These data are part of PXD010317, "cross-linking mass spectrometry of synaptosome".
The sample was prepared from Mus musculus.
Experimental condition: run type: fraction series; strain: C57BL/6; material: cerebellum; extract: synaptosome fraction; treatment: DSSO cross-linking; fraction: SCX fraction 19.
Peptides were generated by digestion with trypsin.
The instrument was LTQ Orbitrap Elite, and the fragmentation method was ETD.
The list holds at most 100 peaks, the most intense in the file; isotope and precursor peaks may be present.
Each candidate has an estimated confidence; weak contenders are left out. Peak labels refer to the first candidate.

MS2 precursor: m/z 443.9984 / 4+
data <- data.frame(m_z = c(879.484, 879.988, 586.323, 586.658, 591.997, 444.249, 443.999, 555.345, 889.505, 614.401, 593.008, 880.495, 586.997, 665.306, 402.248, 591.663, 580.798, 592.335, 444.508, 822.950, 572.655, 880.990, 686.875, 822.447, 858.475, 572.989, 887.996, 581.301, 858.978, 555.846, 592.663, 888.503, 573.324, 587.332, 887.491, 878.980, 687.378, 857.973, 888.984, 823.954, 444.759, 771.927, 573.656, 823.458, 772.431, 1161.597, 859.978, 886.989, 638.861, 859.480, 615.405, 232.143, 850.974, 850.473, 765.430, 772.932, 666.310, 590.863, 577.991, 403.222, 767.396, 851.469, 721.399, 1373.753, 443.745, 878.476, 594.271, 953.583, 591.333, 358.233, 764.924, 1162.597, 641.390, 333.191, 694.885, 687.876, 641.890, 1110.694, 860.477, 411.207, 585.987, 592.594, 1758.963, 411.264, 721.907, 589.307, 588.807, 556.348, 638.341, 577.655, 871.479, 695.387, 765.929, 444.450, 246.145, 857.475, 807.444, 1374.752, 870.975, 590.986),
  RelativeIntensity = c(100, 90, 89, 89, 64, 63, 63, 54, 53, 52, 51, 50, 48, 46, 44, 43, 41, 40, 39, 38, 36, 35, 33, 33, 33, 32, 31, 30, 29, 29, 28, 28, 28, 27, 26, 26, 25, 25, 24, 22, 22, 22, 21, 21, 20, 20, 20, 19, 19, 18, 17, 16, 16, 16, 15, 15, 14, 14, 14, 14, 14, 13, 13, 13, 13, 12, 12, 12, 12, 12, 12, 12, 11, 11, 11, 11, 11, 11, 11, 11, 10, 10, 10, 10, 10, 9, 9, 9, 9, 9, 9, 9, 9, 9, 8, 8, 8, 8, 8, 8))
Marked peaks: 232.143 [z2]; 333.191 [z3]; 594.271 [z5]; 665.306 [z6]; 411.207 [z7²⁺]; 686.875 [z12²⁺]; 764.924 [z13²⁺]; 246.145 [c2]; 402.248 [c3]; 614.401 [c5]; 953.583 [c8]; 555.345 [c9²⁺]; 641.390 [c11²⁺]; 721.399 [c12²⁺]; 771.927 [c13²⁺]; 822.447 [c14²⁺]; 666.310 [z6+H]; 1161.597 [z10+H]; 1373.753 [z12+H]; 443.999 [p⁴⁺]; 591.663 [p³⁺]; 886.989 [p²⁺]; 444.249 [p⁴⁺ 13C]; 555.846 [c9²⁺ 13C]; 556.348 [c9²⁺ 13C2]; 591.997 [p³⁺ 13C]; 592.335 [p³⁺ 13C2]; 615.405 [c5 13C]; 641.890 [c11²⁺ 13C]; 687.378 [z12²⁺ 13C]; 687.876 [z12²⁺ 13C2]; 721.907 [c12²⁺ 13C]; 765.430 [z13²⁺ 13C]; 765.929 [z13²⁺ 13C2]; 772.431 [c13²⁺ 13C]; 772.932 [c13²⁺ 13C2]; 822.950 [c14²⁺ 13C]; 823.458 [c14²⁺ 13C2]; 823.954 [c14²⁺ 13C3]; 887.491 [p²⁺ 13C]; 887.996 [p²⁺ 13C2]; 888.503 [p²⁺ 13C3]; 1162.597 [z10+H 13C]; 1374.752 [z12+H 13C]
First choice: LDRLVEPLRATC[+57.0215]TTK
Match probability: 99%
Calculated mass: 1771.9615 Da | Bonds covered: 10 of 14 | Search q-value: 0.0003 | Source protein: Cullin-associated NEDD8-dissociated protein 1 (Cand1, Q6ZQ38) | Protein positions: 1142-1156 | Protein's organism: Mus musculus | Residues whose order the peaks leave open: L1-D2, L4-V5, E6-L8